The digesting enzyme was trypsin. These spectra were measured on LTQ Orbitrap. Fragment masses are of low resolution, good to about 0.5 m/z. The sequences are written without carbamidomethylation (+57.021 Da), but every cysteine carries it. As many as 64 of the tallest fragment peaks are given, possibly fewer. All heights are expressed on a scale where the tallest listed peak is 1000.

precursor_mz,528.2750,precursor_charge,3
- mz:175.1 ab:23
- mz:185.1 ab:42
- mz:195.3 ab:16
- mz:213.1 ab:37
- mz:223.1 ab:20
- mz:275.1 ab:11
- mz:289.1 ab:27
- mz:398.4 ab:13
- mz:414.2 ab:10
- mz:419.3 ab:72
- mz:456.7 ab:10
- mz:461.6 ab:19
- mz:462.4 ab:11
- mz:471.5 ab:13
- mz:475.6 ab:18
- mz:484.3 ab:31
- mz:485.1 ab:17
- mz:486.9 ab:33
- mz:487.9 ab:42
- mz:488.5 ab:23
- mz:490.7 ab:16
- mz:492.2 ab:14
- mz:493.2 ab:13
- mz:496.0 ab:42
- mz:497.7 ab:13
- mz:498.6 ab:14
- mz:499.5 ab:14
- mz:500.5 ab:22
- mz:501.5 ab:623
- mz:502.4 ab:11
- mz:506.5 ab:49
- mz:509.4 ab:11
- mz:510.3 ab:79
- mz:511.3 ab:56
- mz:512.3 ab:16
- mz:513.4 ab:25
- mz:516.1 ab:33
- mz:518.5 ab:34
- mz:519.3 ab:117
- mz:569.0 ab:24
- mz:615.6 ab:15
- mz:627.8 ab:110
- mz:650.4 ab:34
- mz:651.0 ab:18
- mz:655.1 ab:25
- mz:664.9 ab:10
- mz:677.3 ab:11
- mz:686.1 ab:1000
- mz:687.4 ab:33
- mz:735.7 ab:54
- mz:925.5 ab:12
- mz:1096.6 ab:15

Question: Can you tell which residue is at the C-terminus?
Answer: K = lysine.

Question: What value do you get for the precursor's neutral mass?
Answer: The m/z less the proton mass (1.00728), all multiplied by 3, is 1581.803 Da.

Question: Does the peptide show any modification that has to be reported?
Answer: None.

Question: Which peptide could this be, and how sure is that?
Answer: IVAYLKDFNEDQK (0.99)

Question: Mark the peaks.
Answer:
185.1  a2
213.1  b2
419.3  a4
519.3  y4
569.0  y9 2+
650.4  y10 2+
655.1  b11 2+
686.1  y11 2+
735.7  y12 2+